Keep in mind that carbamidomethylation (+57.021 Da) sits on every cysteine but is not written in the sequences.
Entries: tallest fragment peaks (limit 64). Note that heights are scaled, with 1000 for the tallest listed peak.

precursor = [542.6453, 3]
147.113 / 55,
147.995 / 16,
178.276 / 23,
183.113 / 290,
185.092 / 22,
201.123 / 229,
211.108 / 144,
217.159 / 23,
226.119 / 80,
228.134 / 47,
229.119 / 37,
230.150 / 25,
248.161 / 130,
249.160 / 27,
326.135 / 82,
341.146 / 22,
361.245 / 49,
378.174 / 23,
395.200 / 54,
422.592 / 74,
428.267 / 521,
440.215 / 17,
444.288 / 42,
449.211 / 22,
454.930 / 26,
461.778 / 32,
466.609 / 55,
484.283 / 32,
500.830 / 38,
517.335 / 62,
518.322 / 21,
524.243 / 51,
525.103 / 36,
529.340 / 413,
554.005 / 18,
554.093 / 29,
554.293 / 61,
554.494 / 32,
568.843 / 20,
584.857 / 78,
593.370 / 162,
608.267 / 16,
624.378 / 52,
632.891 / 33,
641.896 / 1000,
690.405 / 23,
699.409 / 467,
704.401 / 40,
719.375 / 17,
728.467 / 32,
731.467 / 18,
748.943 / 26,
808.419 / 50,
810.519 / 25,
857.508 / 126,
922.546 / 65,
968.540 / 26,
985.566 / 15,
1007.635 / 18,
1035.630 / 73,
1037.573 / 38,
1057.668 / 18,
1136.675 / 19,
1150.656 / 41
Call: EVDPQGLRTIGVITK
Est. probability: 99%
Lower-ranked matches: nothing close
Elemental formula: C71H124N20O23
Monoisotopic mass: 1624.9148 Da
Bonds covered: 12 of 14
Measured neutral mass: 1624.914 Da
Order not fixed by the main ion series: T9-I10, G11-V12
Peak annotations: 641.90 is y(12)^2; 428.27 is y(12)^3; 699.41 is y(13)^2; 529.34 is y(10)^2; 201.12 is a(2); 593.37 is y(11)^2; 211.11 is b(2)-18; 248.16 is y(2); 326.14 is b(3)-18; 226.12 is internal-PQ; 584.86 is y(11)-17^2; 517.34 is y(5); 147.11 is y(1); 466.61 is y(13)^3; 361.25 is y(3); 444.29 is y(8)^2; 500.83 is y(9)^2; 229.12 is b(2); 632.89 is y(12)-18^2; 748.94 is y(14)^2; 230.15 is y(2)-18; 690.41 is y(13)-18^2; 341.15 is internal-DPQ; 731.47 is y(7); 1057.67 is y(10); 440.22 is internal-VDPQ; 608.27 is b(6)-18

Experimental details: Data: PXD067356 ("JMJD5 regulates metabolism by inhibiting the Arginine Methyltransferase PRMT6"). The study covers Homo sapiens and Mus musculus. Conditions of this sample: genotype: JMJD5 catalytically dead mutant. The proteins underwent trypsin digestion. How were the spectra acquired? On Orbitrap Fusion Lumos, using HCD.